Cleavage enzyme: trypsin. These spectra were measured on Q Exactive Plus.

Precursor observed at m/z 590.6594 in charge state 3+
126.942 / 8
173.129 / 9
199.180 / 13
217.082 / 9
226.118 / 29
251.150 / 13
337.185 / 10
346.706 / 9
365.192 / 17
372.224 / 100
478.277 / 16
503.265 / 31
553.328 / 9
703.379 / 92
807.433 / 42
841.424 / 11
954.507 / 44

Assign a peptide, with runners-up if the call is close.
IHNLITDFISLMPQK
Posterior probability: 99%

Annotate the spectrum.
int(TD) 217.08
int(PQ) 226.12
b2 251.15
b6^2+ 346.71
b3 365.19
y3 372.22
b4 478.28
y4 503.27
y6 703.38
b7 807.43
b8 954.51

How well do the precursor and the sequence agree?
The calculated m/z comes out at 590.6588, for an error of +1.0 ppm.